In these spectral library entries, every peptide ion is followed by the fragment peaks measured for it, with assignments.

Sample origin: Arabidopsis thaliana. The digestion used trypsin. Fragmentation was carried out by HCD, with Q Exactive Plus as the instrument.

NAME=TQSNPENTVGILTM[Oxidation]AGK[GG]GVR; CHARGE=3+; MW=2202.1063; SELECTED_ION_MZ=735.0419
mz  INTENSITY  label
230.113  100  b2
886.968  54  y16^2
119.082  52
136.076  50
961.534  49
949.484  44  y8
1232.676  42  y11
1062.571  36  y9
293.112  32
630.370  30  y5
701.409  30  y6
265.118  27
195.076  27
175.119  25  y1
1054.561  24
120.081  23
1176.634  22
129.102  21
331.207  20  y3
186.087  20
187.143  19  internal-LT-CO
481.272  19
475.247  19  y8^2
848.440  18  y7
147.113  18
413.177  17  b4-H2O
341.145  15  internal-NPE
987.504  15  y18^2
317.144  14  b3
1177.621  14
212.103  13  b2-H2O
885.487  13  y8-CH4SO
680.359  13
299.134  12  b3-H2O
101.071  12  immonium Q
110.071  12
215.138  11  internal-LT
216.097  11  internal-QS
1028.460  11  b10
102.055  10  immonium E
1168.677  10  y11-CH4SO
517.299  10
998.570  10  y9-CH4SO
1141.555  10  b11
1075.587  10
227.101  10  internal-PE
878.462  9  y16-NH3^2
442.194  9  internal-PENT
616.836  9  y11^2
531.792  9  y9^2
702.401  9
726.347  8
394.161  8
427.686  8
573.348  8  y4
606.324  8
717.339  8
854.962  8
725.858  7
913.443  7
202.119  7  a2
213.086  7  b2-NH3
199.179  7
315.130  7
//
Estimated probability: 99%

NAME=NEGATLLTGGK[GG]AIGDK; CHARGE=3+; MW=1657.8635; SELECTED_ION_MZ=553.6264
mz  INTENSITY  label
129.102  100  y1-H2O
159.112  89
120.081  72
136.075  70
919.471  60
166.086  52
187.143  37
147.113  36  y1
187.107  33
960.509  30  y9
200.139  28
216.097  27  a2
185.164  26
859.462  26  y8
110.071  24
175.119  22
253.118  21
501.260  20
244.092  19  b2
157.133  18
215.138  18
102.055  17  immonium E
199.180  16
634.339  15
1001.516  15
130.086  15  y1-NH3
201.123  14
1073.586  14  y10
226.082  13  b2-H2O
476.263  12
235.144  12
185.128  11
101.071  11
141.102  11
173.128  11
143.118  11
480.758  11  y9^2
319.160  11  y3
213.159  11
173.092  10
145.097  10
115.050  9
199.071  9
802.441  9  y7
207.112  9
537.298  9  y10^2
171.076  9
227.175  9
228.134  9
343.196  9
544.292  9
230.113  9
545.315  8
432.246  8  y4
544.785  8
747.419  8
171.112  8
260.196  8
183.112  8
156.076  8
185.055  7
189.086  7
249.159  7
197.128  7
//
Estimated probability: 99%

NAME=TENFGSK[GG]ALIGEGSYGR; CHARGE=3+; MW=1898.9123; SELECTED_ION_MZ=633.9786
mz  INTENSITY  label
725.319  100  y7
539.256  39  y5
838.400  37  y8
231.096  28  b2
136.075  27  immonium Y
120.081  25  immonium F
203.102  25  a2
187.143  25
129.102  23
668.298  16  y6
110.071  15
1022.529  13  y10
951.504  13
215.138  12
778.386  11  y14^2
201.123  11
1062.515  10  b9
260.105  9
232.140  9  y2
147.112  9
159.076  9  internal-GE-CO
345.140  8  b3
502.264  8
199.180  8
836.415  8
102.055  8  immonium E
175.119  8  y1
104.053  7
234.122  7  internal-NF-CO
229.117  7
143.118  7  internal-IG-CO
482.240  7  y4
173.128  7
314.181  7  internal-K[GG]A
101.071  6
263.102  6
141.101  6
893.545  6
235.143  6
187.071  6  internal-GE
140.070  6
725.191  6
427.265  6  internal-K[GG]AL
171.113  5  internal-IG
185.091  5
940.435  5
130.086  5
901.400  5
949.447  5  b8
832.432  5
525.789  5
235.105  5
503.816  5
262.117  5  internal-NF
818.447  4
669.312  4
708.306  4
692.875  4
157.133  4
168.065  4
129.066  4
200.139  4
704.859  4  y13^2
1005.559  4
//
Estimated probability: 99%